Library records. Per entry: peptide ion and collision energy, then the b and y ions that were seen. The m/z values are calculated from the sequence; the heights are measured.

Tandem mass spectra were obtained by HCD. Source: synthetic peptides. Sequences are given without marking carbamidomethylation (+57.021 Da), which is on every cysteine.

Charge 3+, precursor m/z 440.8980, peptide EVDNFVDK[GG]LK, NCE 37
147.113 0.26 (y1)
229.118 0.09 (b2)
260.197 0.42 (y2)
344.145 0.06 (b3)
458.188 0.12 (b4)
502.335 0.35 (y3)
605.257 0.10 (b5)
617.362 1.00 (y4)
716.430 0.21 (y5)
863.499 0.05 (y6)

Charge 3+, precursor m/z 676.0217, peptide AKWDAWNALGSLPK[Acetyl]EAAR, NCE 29
175.119 0.03 (y1)
200.139 0.03 (b2)
246.156 0.01 (y2)
317.193 0.03 (y3)
357.201 0.40 (y6^2+)
413.743 0.04 (y7^2+)
436.706 0.03 (b7^2+)
446.236 0.04 (y4)
472.225 0.06 (b8^2+)
501.246 0.03 (b4)
528.767 0.01 (b9^2+)
557.277 0.01 (b10^2+)
572.283 0.02 (b5)
600.793 0.01 (b11^2+)
616.341 0.05 (y5)
713.394 1.00 (y6)
758.362 0.04 (b6)
826.478 0.05 (y7)
872.405 0.04 (b7)
913.510 0.06 (y8)
943.442 0.13 (b8)
970.532 0.27 (y9)
1056.526 0.03 (b9)
1083.616 0.04 (y10)
1113.548 0.02 (b10)
1200.580 0.06 (b11)
1313.664 0.01 (b12)

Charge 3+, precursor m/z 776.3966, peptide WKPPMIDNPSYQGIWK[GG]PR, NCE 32
175.119 0.11 (y1)
255.147 0.05 (b4^2+)
272.172 0.45 (y2)
315.182 0.16 (b2)
350.698 0.08 (y4^2+)
514.310 0.37 (y3)
673.354 0.04 (y10^2+)
700.389 0.94 (y4)
813.473 0.20 (y5)
870.494 1.00 (y6)
958.478 0.07 (y15^2+)
982.482 0.15 (b8)
998.553 0.51 (y7)
1007.004 0.79 (y16^2+)
1161.616 0.32 (y8)
1166.566 0.06 (b10)
1248.648 0.14 (y9)
1329.630 0.06 (b11)
1345.701 0.28 (y10)
1459.744 0.11 (y11)

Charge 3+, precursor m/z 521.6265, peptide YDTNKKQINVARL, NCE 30
279.098 0.38 (b2)
288.203 0.03 (y2)
343.221 0.04 (y6^2+)
359.240 0.24 (y3)
380.145 0.03 (b3)
407.251 0.02 (y7^2+)
439.722 0.10 (b7^2+)
458.309 0.28 (y4)
471.298 0.06 (y8^2+)
496.264 0.10 (b8^2+)
535.346 0.19 (y9^2+)
553.285 0.03 (b9^2+)
572.352 0.59 (y5)
592.367 0.25 (y10^2+)
602.820 0.04 (b10^2+)
642.891 1.00 (y11^2+)
685.436 0.26 (y6)
700.404 0.91 (y12^2+)
750.378 0.06 (b6)
813.494 0.17 (y7)
878.437 0.03 (b7)
941.589 0.08 (y8)

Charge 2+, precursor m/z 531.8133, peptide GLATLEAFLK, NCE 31
147.113 0.12 (y1)
171.113 0.94 (b2)
242.150 0.36 (b3)
260.197 0.14 (y2)
343.198 0.10 (b4)
407.265 0.13 (y3)
411.242 0.06 (y7^2+)
446.761 0.05 (y8^2+)
478.302 0.21 (y4)
607.345 0.45 (y5)
720.429 0.67 (y6)
821.477 0.79 (y7)
892.514 1.00 (y8)

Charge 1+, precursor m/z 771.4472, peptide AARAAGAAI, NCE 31
143.081 0.17 (b2)
299.183 1.00 (b3)
370.220 0.28 (b4)
441.257 0.25 (b5)
569.315 0.25 (b7)
629.373 0.29 (y7)
640.353 0.58 (b8)

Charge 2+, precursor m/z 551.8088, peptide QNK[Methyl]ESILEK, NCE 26
147.113 1.00 (y1)
243.109 0.07 (b2)
276.155 0.78 (y2)
357.693 0.02 (b6^2+)
385.219 0.02 (b3)
389.239 0.37 (y3)
414.235 0.08 (b7^2+)
430.758 0.09 (y7^2+)
478.756 0.29 (b8^2+)
487.779 0.25 (y8^2+)
514.262 0.16 (b4)
589.356 0.16 (y5)
601.294 0.14 (b5)
714.378 0.64 (b6)
718.398 0.16 (y6)
827.462 0.67 (b7)
860.509 0.19 (y7)
956.505 0.78 (b8)

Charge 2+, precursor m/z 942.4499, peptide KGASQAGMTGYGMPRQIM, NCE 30
186.124 0.09 (b2)
257.161 0.28 (b3)
344.193 0.17 (b4)
472.251 0.21 (b5)
543.289 0.40 (b6)
600.310 0.13 (b7)
644.355 1.00 (y5)
731.350 0.31 (b8)
747.353 0.23 (b15^2+)
775.395 0.13 (y6)
811.382 0.41 (b16^2+)
832.417 0.93 (y7)
867.924 0.77 (b17^2+)
995.480 0.27 (y8)
1052.502 0.93 (y9)
1109.504 0.12 (b12)
1153.549 0.72 (y10)
1240.545 0.30 (b13)
1284.590 0.23 (y11)
1341.611 0.93 (y12)
1412.648 0.52 (y13)

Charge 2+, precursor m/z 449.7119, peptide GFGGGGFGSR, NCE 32
175.119 0.04 (y1)
205.097 0.14 (b2)
262.119 0.04 (b3)
319.172 0.08 (y3)
376.162 0.01 (b5)
421.201 0.01 (y9^2+)
466.241 0.05 (y4)
523.262 0.08 (y5)
580.284 0.13 (y6)
637.305 0.20 (y7)
694.327 1.00 (y8)

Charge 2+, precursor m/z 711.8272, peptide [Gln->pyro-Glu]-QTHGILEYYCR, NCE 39
175.119 0.21 (y1)
213.087 0.01 (b2)
335.150 0.09 (y2)
350.146 0.64 (b3)
407.167 1.00 (b4)
498.213 0.11 (y3)
520.251 0.21 (b5)
605.787 0.03 (y9^2+)
633.336 0.06 (b6)
661.276 0.32 (y4)
762.378 0.06 (b7)
790.319 0.24 (y5)
903.403 0.50 (y6)
925.441 0.02 (b8)
1016.487 0.16 (y7)
1073.508 0.48 (y8)